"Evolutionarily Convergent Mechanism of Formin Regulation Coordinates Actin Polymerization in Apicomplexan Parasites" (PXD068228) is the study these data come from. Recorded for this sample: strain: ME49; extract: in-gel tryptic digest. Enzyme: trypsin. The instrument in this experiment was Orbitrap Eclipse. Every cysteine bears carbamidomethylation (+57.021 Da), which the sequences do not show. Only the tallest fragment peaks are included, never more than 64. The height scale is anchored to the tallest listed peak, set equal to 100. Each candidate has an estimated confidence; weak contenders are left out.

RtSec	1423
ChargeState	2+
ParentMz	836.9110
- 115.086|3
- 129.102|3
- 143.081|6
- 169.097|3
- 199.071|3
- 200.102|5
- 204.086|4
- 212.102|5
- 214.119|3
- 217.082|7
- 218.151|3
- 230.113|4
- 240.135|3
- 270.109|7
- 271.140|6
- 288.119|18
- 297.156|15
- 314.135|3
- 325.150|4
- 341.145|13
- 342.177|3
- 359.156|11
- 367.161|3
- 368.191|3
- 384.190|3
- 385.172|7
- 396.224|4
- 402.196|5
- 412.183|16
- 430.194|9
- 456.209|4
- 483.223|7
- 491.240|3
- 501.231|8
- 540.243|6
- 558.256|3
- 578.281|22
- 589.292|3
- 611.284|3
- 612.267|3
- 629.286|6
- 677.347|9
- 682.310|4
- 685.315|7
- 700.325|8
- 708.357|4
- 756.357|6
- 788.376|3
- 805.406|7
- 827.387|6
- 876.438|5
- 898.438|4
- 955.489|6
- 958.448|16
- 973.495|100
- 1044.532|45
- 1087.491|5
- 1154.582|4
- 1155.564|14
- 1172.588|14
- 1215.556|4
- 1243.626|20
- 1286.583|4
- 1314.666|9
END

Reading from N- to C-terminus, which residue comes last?
Lysine, symbol K.

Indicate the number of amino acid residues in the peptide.
18 residues.

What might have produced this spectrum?
AASEAAQAPAQVSSDAAK (prob. 0.99)

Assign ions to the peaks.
{"a2": 115.086, "y1-H2O": 129.102, "b2": 143.081, "int(AP)": 169.097, "int(SE-H2O)": 199.071, "int(AQ)": 200.102, "b3-H2O": 212.102, "int(SE)": 217.082, "y2": 218.151, "b3": 230.113, "int(APA)": 240.135, "int(ASE-H2O)": 270.109, "int(AAQ)": 271.140, "int(ASE)": 288.119, "int(QAP)": 297.156, "b4-H2O": 341.145, "int(AAQA)": 342.177, "b4": 359.156, "int(AQAP)": 368.191, "int(PAQV)": 396.224, "a5": 402.196, "b5-H2O": 412.183, "b5": 430.194, "b6-H2O": 483.223, "b6": 501.231, "y6": 578.281, "b7-H2O": 611.284, "b7-NH3": 612.267, "b7": 629.286, "y7": 677.347, "b8-H2O": 682.310, "b8": 700.325, "y8-NH3": 788.376, "y8": 805.406, "y9": 876.438, "y10-H2O": 955.489, "y10": 973.495, "y11": 1044.532, "y12-H2O": 1154.582, "y12-NH3": 1155.564, "y12": 1172.588, "y13": 1243.626, "y14": 1314.666}